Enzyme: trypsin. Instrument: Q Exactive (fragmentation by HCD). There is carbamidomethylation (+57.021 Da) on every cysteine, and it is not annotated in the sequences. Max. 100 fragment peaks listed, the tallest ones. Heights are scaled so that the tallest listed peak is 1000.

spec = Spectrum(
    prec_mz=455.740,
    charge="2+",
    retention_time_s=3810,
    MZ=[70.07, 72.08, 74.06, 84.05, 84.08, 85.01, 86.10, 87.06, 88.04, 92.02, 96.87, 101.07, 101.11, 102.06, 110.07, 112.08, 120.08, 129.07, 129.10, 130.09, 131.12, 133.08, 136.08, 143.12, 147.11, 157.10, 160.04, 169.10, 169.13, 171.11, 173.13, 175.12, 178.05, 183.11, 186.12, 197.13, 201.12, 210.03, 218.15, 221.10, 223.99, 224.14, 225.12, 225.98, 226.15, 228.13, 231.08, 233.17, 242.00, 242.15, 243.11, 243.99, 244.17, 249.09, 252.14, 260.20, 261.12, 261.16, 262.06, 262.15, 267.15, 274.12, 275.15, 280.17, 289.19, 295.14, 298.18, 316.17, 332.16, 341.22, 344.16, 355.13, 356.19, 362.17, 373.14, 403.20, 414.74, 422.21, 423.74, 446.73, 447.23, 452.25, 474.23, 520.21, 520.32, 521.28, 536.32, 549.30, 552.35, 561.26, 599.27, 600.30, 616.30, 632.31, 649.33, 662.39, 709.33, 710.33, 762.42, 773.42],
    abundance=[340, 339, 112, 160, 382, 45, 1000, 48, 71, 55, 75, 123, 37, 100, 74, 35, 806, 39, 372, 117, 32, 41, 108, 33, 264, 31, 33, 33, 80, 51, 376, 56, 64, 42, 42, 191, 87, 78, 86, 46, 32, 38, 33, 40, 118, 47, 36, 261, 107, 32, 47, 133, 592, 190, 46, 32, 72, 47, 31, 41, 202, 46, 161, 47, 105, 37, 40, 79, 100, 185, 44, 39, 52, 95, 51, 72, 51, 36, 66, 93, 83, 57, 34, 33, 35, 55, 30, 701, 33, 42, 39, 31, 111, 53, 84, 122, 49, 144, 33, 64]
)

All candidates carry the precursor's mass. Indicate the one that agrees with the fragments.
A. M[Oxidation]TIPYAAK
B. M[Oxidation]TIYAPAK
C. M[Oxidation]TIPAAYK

It's A: M[Oxidation]TIPYAAK. The matched b and y ions number 9 for A, 7 for B and 7 for C.

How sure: 99%
Identified fragments:
- imm. P, 70.07
- imm. T, 74.06
- imm. K-NH3, 84.08
- imm. L/I, 86.10
- imm. K, 101.11
- y1-H2O+, 129.10
- y1-NH3+, 130.09
- imm. Y, 136.08
- y1+, 147.11
- y2-NH3+, 201.12
- y2+, 218.15
- a2+, 221.10
- b2-H2O+, 231.08
- b2+, 249.09
- y5++, 275.15
- y3+, 289.19
- b3-CH4SO+, 298.18
- int PYA, 332.16
- b3-H2O+, 344.16
- b3+, 362.17
- int PYAA, 403.20
- parent-CH4SO++, 423.74
- parent-H2O++, 446.73
- parent-NH3++, 447.23
- y4+, 452.25
- y5+, 549.30
- y6+, 662.39